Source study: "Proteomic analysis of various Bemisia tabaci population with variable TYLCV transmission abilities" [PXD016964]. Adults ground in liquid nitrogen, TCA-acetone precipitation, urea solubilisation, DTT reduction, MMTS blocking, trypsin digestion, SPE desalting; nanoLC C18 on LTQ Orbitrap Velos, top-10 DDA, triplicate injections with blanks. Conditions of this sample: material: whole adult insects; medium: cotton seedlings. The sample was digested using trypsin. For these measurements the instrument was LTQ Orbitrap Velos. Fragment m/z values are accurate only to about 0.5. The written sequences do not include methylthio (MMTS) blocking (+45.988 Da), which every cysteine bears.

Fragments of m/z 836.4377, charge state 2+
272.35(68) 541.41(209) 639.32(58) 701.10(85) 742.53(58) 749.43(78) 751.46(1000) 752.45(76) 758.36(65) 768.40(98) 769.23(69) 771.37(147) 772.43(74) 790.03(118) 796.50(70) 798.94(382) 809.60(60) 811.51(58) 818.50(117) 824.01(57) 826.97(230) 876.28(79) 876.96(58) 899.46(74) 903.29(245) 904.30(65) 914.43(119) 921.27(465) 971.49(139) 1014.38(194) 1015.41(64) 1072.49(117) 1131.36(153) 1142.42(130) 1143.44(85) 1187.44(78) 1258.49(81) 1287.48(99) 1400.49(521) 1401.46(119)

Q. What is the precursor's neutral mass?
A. The expression (m/z − 1.00728) × 2 evaluates to 1670.861 Da.

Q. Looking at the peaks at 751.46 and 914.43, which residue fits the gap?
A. Between the peaks lies a gap of 162.97, matching tyrosine (Y), for which the residue mass is 163.06.

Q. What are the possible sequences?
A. GQEVADTGYPIRIPVG
Match confidence: high, 99%
Next best: none found

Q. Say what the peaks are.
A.
m/z 751.46: y(7)
m/z 1400.49: b(13)
m/z 921.27: b(9)
m/z 798.94: b(15)++ or y(15)-H2O++
m/z 903.29: b(9)-H2O
m/z 541.41: y(5)
m/z 1131.36: b(11)
m/z 971.49: y(9)
m/z 914.43: y(8)
m/z 1401.46: b(13) M+1
m/z 1072.49: y(10)
m/z 1287.48: b(12)
m/z 701.10: b(7)
m/z 1258.49: y(12)
m/z 1187.44: y(11)
m/z 749.43: b(14)++
m/z 752.45: y(7) M+1
m/z 758.36: b(8)